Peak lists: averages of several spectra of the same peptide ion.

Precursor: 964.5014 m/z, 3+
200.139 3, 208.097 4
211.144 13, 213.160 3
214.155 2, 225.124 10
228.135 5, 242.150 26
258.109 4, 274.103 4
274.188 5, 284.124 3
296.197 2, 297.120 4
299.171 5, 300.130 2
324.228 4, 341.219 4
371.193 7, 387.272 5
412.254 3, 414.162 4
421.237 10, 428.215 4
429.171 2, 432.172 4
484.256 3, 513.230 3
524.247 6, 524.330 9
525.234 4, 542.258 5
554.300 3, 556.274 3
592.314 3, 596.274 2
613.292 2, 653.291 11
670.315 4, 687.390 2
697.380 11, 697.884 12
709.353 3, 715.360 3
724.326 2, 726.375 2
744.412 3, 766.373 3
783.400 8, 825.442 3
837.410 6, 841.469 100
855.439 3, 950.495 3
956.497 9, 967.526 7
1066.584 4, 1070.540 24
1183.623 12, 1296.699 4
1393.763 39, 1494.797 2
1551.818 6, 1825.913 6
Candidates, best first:
1. LQEGQN[+0.9840]IALVSDAGTPLINDPGYHLVR - secure
Modifications: deamidation on N6
Chemical formula: C127H203N35O42
Calculated monoisotopic mass: 2890.4825 Da
Explained intensity: 77%
Protein match: Ribosomal RNA small subunit methyltransferase I (rsmI, P67087)
Residues: 81-107
Order not fixed by the main ion series: L1-Q2, N6-A13, V26-R27
Annotated peaks: 841.469 y7 | 1393.763 y12 | 242.150 b2 | 1070.540 y9 | 211.144 internal PL | 697.884 y12 2+ M+1 | 1183.623 y10 | 653.291 b6-H2O | 697.380 y12 2+ | 421.237 y7 2+ | 225.124 b2-NH3 | 956.497 y8 | 524.330 y4 | 371.193 b3 | 1551.818 y14 | 837.410 b8-H2O | 387.272 y3 | 274.188 y2 | 228.135 internal IN | 258.109 internal QE | 324.228 internal PLI | 341.219 internal LIN | 1296.699 y11 | 274.103 internal SDA | 428.215 b4 | 950.495 b9-H2O | 766.373 b7-H2O | 592.314 y10 2+ | 556.274 b5 | 744.412 y6 | 200.139 internal IN-CO | 213.160 internal LV | 214.155 a2 | 1494.797 y13 | 687.390 y5

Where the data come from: The sample was prepared from Escherichia coli. Fragmented using HCD.